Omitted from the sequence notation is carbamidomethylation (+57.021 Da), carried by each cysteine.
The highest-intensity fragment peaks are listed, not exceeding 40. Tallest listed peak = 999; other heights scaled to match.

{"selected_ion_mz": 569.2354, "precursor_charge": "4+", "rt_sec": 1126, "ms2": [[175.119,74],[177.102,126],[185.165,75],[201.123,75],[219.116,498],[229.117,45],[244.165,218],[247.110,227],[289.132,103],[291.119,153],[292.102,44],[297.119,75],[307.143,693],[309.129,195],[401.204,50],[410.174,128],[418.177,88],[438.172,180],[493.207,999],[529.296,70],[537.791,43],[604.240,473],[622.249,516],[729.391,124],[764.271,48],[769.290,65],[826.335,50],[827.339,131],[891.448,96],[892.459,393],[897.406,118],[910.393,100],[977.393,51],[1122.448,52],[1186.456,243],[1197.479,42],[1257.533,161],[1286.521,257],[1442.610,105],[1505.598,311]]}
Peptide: GNHETDDM[Oxidation]NRVYGFEGECK
Chance of being right: 99%
Precursor mass error: +0.5 ppm
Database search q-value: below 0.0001
Measured neutral mass: 2272.912 Da
Stretches of unproven order: G1-H3, T5-D7, M8-R10, V11-Y12, G16-E17, C18-K19
Fragment ions: y4++ 247.110, y2-H2O+ 289.132, b3-H2O+ 291.119, b3-NH3+ 292.102, y2+ 307.143, b3+ 309.129, y3-H2O+ 418.177, b4+ 438.172, y4+ 493.207, y5-H2O+ 604.240, y5+ 622.249, b7+ 769.290, y7+ 826.335, b10-CH4SO+ 1122.448, b10+ 1186.456, b13+ 1505.598

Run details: Sample origin: Sordaria macrospora. Recorded for this sample: strain: R19027 (wild type); genotype: wild type; genome: PRJNA391581; material: mycelium; time: 7 days; medium: BMM liquid medium; method: trypsin digestion, pH 8. Proteolysis: trypsin.